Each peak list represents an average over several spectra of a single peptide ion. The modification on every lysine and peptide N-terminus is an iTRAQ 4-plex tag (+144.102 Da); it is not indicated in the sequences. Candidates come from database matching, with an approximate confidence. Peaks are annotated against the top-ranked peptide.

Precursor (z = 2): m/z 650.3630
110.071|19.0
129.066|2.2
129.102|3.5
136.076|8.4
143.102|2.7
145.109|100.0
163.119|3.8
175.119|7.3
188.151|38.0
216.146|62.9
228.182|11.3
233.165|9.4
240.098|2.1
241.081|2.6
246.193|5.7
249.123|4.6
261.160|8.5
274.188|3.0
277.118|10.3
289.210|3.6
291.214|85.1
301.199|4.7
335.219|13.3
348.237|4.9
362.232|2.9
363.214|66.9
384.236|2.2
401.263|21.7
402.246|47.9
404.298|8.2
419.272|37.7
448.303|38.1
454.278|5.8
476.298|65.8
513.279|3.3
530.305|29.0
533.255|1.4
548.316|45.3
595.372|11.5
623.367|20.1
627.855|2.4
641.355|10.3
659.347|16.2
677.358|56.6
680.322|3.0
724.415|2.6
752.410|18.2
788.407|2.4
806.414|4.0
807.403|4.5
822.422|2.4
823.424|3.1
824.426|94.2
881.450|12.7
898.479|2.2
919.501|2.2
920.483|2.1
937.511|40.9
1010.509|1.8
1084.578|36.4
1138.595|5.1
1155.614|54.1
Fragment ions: 291.214 is y1, 419.272 is y2, 548.316 is y3, 677.358 is y4, 824.426 is y5, 937.511 is y6, 1084.578 is y7, 216.146 is b1, 363.214 is b2, 476.298 is b3, 623.367 is b4, 752.410 is b5, 881.450 is b6, 274.188 is y1-NH3, 401.263 is y2-H2O, 402.246 is y2-NH3, 530.305 is y3-H2O, 659.347 is y4-H2O, 806.414 is y5-H2O, 807.403 is y5-NH3, 919.501 is y6-H2O, 920.483 is y6-NH3, 188.151 is a1, 335.219 is a2, 448.303 is a3, 595.372 is a4, 724.415 is a5, 641.355 is precursor-H2O^2+, 233.165 is internal-FL-CO, 249.123 is internal-FE-CO, 261.160 is internal-FL, 277.118 is internal-FE, 145.109 is whole tag
Leading candidate: AFLFEEQK (99%)
Chemical formula: C56[13C]6H94N12[15N]2O16
Calculated monoisotopic mass: 1298.7114 Da
Intensity explained: 85%
Cleavages seen: 7 of 7

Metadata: The specimen is from Plasmodium falciparum. Dissociation method: HCD.